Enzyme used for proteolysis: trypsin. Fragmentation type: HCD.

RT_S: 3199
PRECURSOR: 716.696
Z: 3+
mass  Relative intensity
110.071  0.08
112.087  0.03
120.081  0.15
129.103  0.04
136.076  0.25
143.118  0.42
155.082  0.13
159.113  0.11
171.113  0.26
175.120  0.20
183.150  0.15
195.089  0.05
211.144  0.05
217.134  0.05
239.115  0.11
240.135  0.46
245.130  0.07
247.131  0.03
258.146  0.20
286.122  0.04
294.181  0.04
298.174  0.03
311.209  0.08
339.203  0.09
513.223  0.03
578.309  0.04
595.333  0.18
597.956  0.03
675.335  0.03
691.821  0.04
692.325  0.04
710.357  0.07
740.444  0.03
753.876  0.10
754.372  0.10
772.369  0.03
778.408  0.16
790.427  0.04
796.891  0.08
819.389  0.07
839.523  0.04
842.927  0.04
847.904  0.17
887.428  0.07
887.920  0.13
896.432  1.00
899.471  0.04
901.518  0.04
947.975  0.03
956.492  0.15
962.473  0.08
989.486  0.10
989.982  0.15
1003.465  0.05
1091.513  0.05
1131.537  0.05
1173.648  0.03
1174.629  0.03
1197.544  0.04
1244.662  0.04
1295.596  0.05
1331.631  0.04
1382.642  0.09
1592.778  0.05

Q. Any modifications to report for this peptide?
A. None to report.

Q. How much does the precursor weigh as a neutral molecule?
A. 2147.066 Da, obtained as 3 × (m/z − 1.00728).

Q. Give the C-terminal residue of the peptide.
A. Arginine [R].

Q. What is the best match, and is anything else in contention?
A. {"GISVPGMSASLQYFDTYRR": 0.90}

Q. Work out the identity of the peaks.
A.
* 175.120 = y1
* 595.333 = y4
* 298.174 = y4++
* 710.357 = y5
* 753.876 = y12++
* 819.389 = y13++
* 847.904 = y14++
* 896.432 = y15++
* 989.486 = y17++
* 171.113 = b2
* 258.146 = b3
* 887.428 = b10
* 578.309 = y4-NH3
* 1003.465 = y7-NH3
* 1131.537 = y8-NH3
* 1331.631 = y10-NH3
* 887.920 = y15-NH3++
* 240.135 = b3-H2O
* 339.203 = b4-H2O
* 143.118 = a2
* 155.082 = PG internal
* 286.122 = PGM internal
* 112.087 = imm(R-NH3)
* 120.081 = imm(F)
* 136.076 = imm(Y)
* 754.372 = y12++ iso1
* 989.982 = y17++ iso1

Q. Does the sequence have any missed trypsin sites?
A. Count: 1. Location: after R18.

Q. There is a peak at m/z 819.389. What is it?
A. The ion y13++ accounts for m/z 819.389: the last 13 residues (MSASLQYFDTYRR), charge 2+.

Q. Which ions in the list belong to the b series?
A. b2, b3 and b10.